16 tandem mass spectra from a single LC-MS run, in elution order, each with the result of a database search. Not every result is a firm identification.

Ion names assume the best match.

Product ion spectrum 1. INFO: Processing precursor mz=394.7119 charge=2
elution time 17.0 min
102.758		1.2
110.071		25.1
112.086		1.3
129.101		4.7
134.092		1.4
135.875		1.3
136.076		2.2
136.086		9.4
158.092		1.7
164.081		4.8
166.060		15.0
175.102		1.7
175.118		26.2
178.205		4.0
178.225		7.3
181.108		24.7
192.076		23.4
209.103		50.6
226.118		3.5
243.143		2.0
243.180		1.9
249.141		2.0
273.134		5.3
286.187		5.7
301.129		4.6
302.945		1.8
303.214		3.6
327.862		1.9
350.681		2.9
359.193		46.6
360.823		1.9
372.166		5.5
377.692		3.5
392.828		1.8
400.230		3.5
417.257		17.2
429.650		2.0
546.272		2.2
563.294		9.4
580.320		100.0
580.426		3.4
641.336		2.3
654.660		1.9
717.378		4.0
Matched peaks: nothing assigned
Proposed peptide: unknown

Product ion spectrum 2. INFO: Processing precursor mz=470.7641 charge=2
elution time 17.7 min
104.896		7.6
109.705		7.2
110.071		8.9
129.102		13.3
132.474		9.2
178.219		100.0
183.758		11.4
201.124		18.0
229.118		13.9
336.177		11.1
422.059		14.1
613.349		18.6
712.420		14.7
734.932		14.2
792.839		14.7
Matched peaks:
613.349 → y5
712.420 → y6 +V
229.118 → b2 +DL
129.102 → y1-H2O
201.124 → a2
110.071 → imm(H)
Proposed peptide: DLVHSNKK [70%]

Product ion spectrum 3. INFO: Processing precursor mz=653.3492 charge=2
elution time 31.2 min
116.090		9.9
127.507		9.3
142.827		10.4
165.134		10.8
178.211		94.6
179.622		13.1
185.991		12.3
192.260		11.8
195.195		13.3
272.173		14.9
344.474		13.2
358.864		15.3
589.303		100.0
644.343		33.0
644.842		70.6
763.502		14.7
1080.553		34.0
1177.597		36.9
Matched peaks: nothing assigned
Proposed peptide: unassigned

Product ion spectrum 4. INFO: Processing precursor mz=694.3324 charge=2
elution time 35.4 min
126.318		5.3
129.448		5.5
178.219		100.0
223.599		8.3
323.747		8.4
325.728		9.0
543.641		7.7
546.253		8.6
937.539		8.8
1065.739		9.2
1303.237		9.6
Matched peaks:
546.253 → y5
Proposed peptide: NSLQQGDVDGAQR [55%]

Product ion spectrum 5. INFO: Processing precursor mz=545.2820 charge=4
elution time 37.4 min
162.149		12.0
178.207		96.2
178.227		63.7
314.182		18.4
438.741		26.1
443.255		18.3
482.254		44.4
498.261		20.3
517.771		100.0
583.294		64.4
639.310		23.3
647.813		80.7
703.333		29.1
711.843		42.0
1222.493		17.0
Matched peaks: nothing assigned
Proposed peptide: no reliable match

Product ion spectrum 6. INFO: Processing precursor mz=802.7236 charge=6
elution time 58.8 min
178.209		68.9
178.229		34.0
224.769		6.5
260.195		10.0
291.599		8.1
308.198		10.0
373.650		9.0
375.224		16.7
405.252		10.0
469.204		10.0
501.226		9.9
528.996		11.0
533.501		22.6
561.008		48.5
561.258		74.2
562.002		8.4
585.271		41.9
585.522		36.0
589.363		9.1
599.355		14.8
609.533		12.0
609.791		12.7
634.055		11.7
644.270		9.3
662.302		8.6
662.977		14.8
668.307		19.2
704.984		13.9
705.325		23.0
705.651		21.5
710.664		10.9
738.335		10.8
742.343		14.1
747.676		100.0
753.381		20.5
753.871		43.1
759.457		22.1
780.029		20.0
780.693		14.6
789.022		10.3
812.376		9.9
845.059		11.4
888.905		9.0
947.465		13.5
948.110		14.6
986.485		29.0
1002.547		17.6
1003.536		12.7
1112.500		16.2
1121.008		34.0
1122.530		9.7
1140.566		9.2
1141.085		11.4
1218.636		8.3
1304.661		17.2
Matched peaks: nothing assigned
Proposed peptide: unknown

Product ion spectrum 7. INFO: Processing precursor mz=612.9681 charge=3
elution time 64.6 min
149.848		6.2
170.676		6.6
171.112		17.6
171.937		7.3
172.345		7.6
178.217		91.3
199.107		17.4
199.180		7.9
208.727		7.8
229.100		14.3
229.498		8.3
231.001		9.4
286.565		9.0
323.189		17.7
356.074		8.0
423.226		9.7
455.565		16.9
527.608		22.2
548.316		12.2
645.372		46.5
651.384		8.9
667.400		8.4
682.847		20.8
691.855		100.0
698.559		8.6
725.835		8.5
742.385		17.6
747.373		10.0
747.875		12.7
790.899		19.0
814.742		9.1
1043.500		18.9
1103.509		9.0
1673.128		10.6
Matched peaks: nothing assigned
Proposed peptide: none found

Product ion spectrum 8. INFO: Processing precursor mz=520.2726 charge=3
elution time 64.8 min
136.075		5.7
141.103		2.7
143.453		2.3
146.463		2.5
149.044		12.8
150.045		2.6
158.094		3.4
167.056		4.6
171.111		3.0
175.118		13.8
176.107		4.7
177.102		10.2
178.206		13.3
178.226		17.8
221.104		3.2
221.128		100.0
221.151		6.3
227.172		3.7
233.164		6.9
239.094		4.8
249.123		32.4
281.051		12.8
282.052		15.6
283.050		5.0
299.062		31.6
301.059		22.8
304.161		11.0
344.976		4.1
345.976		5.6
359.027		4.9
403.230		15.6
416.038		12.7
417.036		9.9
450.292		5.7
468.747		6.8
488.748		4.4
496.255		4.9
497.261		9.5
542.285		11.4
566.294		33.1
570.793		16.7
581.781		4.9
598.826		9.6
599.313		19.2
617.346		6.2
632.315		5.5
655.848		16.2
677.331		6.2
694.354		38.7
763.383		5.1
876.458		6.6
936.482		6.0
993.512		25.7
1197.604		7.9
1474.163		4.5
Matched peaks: nothing assigned
Proposed peptide: no confident match

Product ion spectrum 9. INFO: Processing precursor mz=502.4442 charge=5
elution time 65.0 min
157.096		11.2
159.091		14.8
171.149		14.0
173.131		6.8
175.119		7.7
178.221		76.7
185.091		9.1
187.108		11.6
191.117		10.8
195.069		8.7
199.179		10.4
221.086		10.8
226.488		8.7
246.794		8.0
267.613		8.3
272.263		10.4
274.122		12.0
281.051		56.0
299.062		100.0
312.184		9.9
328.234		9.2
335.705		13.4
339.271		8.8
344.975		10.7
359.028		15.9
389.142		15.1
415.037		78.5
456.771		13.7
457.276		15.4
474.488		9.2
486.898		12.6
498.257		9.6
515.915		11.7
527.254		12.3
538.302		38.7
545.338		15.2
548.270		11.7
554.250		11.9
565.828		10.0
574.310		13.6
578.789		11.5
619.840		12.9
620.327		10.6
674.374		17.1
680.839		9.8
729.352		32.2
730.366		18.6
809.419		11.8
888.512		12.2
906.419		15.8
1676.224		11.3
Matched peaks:
175.119 → y1 +R
335.705 → y4^2 +PK(gg)R
456.771 → y6^2 +LE
538.302 → y7^2 +Y
619.840 → y8^2 +Y
187.108 → a2
159.091 → imm(W)
457.276 → y6^2 M+1
Proposed peptide: DVC(cam)IHTWPC(cam)TYYLEPK(gg)RR [90%]
Share of listed intensity explained: 14%

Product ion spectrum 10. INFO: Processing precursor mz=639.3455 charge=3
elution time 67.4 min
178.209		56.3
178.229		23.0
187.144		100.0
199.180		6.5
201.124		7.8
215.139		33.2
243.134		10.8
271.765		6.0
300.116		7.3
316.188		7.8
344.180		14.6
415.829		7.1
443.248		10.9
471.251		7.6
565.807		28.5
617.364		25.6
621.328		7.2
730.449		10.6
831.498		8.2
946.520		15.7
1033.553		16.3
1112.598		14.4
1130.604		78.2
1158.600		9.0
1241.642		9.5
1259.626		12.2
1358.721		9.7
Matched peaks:
946.520 → y8
1033.553 → y9 +S
1241.642 → b10
621.328 → b10^2
Proposed peptide: REKC(cam)PVLSRDC(cam)ALAIK [60%]

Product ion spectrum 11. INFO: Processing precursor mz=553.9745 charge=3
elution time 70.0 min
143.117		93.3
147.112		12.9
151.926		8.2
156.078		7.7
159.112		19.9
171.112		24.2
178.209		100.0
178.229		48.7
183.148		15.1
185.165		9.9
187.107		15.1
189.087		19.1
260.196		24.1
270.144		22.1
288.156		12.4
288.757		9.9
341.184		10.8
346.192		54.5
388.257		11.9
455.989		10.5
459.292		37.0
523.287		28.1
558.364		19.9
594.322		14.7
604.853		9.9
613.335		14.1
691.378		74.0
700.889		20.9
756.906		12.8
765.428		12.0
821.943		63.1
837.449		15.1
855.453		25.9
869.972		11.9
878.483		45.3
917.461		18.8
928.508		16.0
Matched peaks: nothing assigned
Proposed peptide: unidentified

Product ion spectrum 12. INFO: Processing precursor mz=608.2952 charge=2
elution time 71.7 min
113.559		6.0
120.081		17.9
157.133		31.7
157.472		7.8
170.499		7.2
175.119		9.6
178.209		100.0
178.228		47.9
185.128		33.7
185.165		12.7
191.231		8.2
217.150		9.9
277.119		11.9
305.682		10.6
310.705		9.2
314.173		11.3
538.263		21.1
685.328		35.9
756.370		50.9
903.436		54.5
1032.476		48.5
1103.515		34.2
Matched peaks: nothing assigned
Proposed peptide: none found

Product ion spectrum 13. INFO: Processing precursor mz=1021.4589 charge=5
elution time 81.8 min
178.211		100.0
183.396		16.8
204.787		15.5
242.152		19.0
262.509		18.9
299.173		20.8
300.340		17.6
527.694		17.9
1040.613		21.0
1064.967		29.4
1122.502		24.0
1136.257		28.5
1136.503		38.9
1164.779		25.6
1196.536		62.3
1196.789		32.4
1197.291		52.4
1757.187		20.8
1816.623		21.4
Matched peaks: nothing assigned
Proposed peptide: not identified

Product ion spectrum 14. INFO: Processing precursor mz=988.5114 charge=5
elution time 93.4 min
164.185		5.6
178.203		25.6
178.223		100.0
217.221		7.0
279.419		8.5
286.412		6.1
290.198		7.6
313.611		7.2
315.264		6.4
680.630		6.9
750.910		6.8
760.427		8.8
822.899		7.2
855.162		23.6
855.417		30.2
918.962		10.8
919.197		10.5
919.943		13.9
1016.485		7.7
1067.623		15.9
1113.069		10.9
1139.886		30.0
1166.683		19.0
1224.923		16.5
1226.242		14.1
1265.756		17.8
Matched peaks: nothing assigned
Proposed peptide: unassigned

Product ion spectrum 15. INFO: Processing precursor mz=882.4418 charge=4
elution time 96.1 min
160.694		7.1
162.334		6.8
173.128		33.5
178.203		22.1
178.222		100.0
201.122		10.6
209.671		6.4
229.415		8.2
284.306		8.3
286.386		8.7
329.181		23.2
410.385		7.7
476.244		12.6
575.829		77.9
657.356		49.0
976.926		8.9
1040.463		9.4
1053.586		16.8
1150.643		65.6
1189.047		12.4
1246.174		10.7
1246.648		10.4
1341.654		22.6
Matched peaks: nothing assigned
Proposed peptide: unidentified

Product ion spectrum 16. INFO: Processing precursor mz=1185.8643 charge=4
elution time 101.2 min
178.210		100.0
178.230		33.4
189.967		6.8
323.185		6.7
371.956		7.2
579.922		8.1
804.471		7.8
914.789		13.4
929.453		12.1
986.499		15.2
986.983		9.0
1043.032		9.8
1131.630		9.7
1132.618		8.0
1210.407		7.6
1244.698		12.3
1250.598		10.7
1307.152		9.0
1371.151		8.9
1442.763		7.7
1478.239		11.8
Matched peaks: nothing assigned
Proposed peptide: not identified

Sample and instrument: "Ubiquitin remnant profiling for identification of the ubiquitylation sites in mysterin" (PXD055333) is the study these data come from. The sample analysed here came from Homo sapiens. Sample conditions: strain: HEK293T; material: cells; genotype: mysterin ATPase mutant (K2426A/K2775A) overexpression; extract: K-ε-GG ubiquitin remnant peptide enrichment. The enzyme used for digestion was trypsin. For these measurements the instrument was Orbitrap Fusion Lumos and fragmentation was done by HCD.